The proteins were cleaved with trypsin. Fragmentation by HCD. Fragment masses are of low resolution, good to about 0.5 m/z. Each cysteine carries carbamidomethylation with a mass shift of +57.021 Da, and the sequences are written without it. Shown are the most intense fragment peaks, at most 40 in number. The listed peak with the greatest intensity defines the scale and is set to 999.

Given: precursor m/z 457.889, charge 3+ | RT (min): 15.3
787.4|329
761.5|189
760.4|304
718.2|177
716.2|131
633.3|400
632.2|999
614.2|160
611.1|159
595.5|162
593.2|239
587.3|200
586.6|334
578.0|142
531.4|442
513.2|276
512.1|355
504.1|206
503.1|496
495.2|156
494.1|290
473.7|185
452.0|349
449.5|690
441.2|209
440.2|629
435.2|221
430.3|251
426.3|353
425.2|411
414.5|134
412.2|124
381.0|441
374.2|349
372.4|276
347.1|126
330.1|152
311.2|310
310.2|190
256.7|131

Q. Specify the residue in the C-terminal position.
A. That is arginine (R).

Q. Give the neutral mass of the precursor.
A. Neutral mass = 3 × (m/z − 1.00728) = 1370.645 Da.

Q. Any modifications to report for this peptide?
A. Yes, this peptide has cyclisation to pyroglutamate on the N-terminus.

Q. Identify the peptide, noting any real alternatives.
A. [Gln->pyro-Glu]-QAQDSVKEEAQR (confident)

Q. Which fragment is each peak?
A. 311.2 -> b3; 374.2 -> y3; 381.0 -> y6 2+; 430.3 -> y7 2+; 435.2 -> b8 2+; 452.0 -> p-H2O 3+; 473.7 -> y8 2+; 503.1 -> y4; 504.1 -> y4 13C; 531.4 -> y9 2+; 595.5 -> y10 2+; 614.2 -> y5-H2O; 632.2 -> y5; 633.3 -> y5 13C; 760.4 -> y6; 761.5 -> y6 13C

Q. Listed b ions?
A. b3 and b8.

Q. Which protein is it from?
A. Small ribosomal subunit protein uS2 (rpsB, P21464), residues 75 to 86.

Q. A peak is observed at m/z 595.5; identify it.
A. At m/z 595.5 the ion is y10 2+, which denotes the last 10 residues (QDSVKEEAQR), charge 2+.

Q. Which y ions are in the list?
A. y3, y4, y5, y6, y7, y8, y9 and y10.